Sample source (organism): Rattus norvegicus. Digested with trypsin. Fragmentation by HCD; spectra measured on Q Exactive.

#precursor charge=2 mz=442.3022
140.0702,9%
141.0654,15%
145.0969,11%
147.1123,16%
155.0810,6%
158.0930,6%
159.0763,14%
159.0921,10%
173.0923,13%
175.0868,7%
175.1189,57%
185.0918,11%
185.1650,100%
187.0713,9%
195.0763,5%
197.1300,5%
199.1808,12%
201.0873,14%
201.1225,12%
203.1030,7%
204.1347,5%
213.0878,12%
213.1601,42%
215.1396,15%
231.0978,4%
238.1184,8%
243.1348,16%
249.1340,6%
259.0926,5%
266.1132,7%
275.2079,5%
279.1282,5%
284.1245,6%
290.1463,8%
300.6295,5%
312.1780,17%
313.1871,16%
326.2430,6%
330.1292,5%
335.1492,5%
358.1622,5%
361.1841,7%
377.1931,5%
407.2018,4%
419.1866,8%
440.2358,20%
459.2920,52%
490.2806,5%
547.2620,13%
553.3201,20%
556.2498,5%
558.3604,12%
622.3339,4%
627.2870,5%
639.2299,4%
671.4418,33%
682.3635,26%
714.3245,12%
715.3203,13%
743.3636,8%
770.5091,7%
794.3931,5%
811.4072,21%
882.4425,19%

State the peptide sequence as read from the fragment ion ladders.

Precursor (2+) at m/z 442.3022: neutral mass 882.590 Da.

Stepping through the y ions from the C-terminus, beginning from water plus a proton (19.018):
y1 147.1123: +128.0945 = K
y2 275.2079: +128.0956 = K
y4 459.2920: +184.0841 = possibly P + S (order not shown)
y5 558.3604: +99.0684 = V
y6 671.4418: +113.0814 = L/I
y7 770.5091: +99.0673 = V
Beyond the last y ion, up to the whole peptide (MH+): 113.09 = L/I

Reading from the N-terminal end, the b series starts at a proton (1.007):
b2 213.1601: +212.1528 = possibly L/I + V (order not shown)
b3 326.2430: +113.0829 = L/I

Partial sequence: LVLV[184.0841]KK. L is written for L/I.

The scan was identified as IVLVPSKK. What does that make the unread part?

184.0841 Da is PS, whose residues add up to 184.085.
Total: 882.590 Da calculated, 882.590 Da from the precursor.

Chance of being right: 99%
Fragment matches: {"y(1)": 147.1123, "a(2)": 185.1650, "b(2)": 213.1601, "y(2)": 275.2079, "int(PSK)": 313.1871, "b(3)": 326.2430, "y(4)": 459.2920, "y(5)": 558.3604, "y(6)": 671.4418, "y(7)": 770.5091}
Further peaks fit a co-eluting peptide: VLETAEEIQHR, charge 3, m/z 442.23; its peaks: y(1) 175.1189, y(2) 312.1780, y(3) 440.2358, y(4) 553.3201, y(5) 682.3635, y(6) 811.4072, y(7) 882.4425